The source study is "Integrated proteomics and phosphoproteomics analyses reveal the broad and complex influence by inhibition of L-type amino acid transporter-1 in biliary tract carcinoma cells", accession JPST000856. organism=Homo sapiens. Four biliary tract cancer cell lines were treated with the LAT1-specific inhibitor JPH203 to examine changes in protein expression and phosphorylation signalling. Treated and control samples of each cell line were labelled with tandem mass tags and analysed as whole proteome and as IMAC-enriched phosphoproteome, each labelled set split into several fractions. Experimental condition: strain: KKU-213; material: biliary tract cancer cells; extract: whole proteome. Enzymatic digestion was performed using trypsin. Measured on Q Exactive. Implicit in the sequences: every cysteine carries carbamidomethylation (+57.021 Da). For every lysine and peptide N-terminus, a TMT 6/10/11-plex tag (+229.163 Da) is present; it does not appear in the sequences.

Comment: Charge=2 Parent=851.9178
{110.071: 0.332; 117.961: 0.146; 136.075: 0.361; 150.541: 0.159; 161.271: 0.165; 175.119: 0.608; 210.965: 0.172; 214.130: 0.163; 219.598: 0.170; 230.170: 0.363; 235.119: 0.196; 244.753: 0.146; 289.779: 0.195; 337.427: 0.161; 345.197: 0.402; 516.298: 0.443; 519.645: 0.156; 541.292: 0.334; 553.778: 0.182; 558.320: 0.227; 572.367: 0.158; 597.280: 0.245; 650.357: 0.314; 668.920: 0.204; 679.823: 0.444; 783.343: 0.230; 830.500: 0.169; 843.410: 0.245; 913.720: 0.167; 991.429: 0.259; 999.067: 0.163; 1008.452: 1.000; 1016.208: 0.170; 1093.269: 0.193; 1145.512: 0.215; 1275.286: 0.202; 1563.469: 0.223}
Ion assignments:
  175.119 y1 +R
  597.280 y4 +QMY
  783.343 y6 +GE
  1008.452 y8 +PQ
  1145.512 y9 +H
  679.823 y11++ +GR
  345.197 b1 +D
  558.320 b3 +GR
  553.778 b8++
  991.429 y8-NH3
  541.292 b3-NH3
  843.410 parent-NH3++
  214.130 internal GR
  235.119 internal HP
  110.071 imm H
  136.075 imm Y
  230.170 cleaved tag
Rank 1: DGRHPQGEQMYR (high, 99%)
Modifications: only the fixed ones
Formula: C68[13C]4H112N23[15N]O22S
Share of listed intensity explained: 60%
Bonds covered: 6 of 11
Protein match: Plectin (PLEC, Q15149)
Position in protein: 598-609
Organism: Homo sapiens
Precursor neutral mass: 1701.821 Da
Order taken from the database: G2-R3, P5-Q6, G7-E8, Q9-Y11